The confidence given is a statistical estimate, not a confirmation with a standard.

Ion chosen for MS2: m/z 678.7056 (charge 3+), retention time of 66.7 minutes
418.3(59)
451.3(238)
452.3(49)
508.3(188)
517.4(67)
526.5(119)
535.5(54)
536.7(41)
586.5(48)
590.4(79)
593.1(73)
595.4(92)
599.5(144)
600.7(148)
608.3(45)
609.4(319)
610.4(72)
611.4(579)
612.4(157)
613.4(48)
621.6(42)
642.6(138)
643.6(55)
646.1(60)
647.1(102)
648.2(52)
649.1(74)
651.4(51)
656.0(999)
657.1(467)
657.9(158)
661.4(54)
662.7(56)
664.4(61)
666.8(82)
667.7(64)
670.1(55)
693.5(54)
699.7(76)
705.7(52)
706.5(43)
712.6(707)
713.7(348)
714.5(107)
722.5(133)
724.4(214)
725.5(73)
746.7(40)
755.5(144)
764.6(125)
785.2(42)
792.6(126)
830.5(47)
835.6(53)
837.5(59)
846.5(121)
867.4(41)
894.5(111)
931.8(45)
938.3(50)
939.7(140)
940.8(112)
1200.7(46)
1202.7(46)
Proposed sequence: [TMTpro]-SAC[Carbamidomethyl]LMTTQLIC[Carbamidomethyl]K[TMTpro], probability 90%
Formula: C74[13C]14H154N18[15N]4O25S3
Precursor mass error: -0.9 ppm
Explained intensity: 45%
Cleavages seen: 6 of 11
Protein's organism: Homo sapiens
Fragment assignments: y1 at 451.3; y2 at 611.4; y3 at 724.4; y4 at 837.5; b5 at 867.4; b7++ at 535.5; b8++ at 599.5; b9++ at 656.0; b10++ at 712.6; b11++ at 792.6; b7-H2O++ at 526.5; b9-H2O++ at 647.1; a3 at 595.4; y1 iso1 at 452.3; y2 iso1 at 612.4; y3 iso1 at 725.5

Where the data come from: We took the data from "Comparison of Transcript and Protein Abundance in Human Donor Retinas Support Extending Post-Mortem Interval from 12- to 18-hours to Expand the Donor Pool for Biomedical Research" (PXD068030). The sample originates from Homo sapiens. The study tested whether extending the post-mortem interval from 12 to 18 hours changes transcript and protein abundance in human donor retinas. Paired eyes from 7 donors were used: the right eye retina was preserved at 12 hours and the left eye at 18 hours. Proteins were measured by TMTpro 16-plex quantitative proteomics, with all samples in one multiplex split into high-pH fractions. Sample details: material: retina (macular punch inferior to fovea); mixed in multiplex: post-mortem interval 12 h and 18 h, 7 donors; fraction: high pH fraction 33% acetonitrile. The sample was digested using trypsin. Note that the data were acquired on Orbitrap Eclipse with CID fragmentation. Fragment tolerance: 0.5 m/z.